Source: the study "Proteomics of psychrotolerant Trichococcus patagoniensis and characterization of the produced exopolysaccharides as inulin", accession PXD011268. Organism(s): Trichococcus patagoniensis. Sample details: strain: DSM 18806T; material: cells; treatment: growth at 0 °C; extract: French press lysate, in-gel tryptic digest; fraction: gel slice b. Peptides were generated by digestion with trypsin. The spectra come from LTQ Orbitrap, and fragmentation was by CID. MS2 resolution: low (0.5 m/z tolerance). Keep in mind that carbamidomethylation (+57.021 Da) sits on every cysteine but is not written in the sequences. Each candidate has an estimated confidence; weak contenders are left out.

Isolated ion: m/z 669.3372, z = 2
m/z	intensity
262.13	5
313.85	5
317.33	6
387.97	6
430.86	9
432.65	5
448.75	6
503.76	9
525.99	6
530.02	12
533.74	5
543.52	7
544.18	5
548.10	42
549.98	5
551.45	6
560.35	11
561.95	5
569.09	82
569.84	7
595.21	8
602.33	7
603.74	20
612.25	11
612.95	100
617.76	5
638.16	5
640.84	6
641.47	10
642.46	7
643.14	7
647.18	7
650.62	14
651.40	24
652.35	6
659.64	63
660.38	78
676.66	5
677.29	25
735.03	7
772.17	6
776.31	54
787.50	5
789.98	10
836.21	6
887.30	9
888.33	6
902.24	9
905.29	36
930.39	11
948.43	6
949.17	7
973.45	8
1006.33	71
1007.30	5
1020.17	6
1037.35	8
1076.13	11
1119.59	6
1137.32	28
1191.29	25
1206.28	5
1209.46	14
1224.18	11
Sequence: ISMTEVEGTKDK (99%)
Mods: none | Theoretical neutral mass: 1336.6544 Da | Matched intensity: 67% | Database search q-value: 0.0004 | Protein: Pyruvate kinase (C8U37_10753, A0A2T5ILI6) | Organism: Trichococcus patagoniensis | Observed mass: 1336.660 Da | Stretches of unproven order: G8-T9
Ion assignments:
  612.95 y11++
  569.09 y10++
  660.38 parent-H2O++
  1006.33 y9
  776.31 y7
  548.10 y5
  905.29 y8
  1137.32 y10
  677.29 y6
  1191.29 b11
  603.74 y11-H2O++
  1076.13 b10
  930.39 b9-H2O
  1224.18 y11
  560.35 y10-H2O++
  789.98 b7
  887.30 y8-H2O
  503.76 y9++
  643.14 b6-H2O
  772.17 b7-H2O
  948.43 b9
  1007.30 y9 isotope
  561.95 b5
  1206.28 y11-H2O
  262.13 y2
  313.85 b3-H2O
  544.18 b5-H2O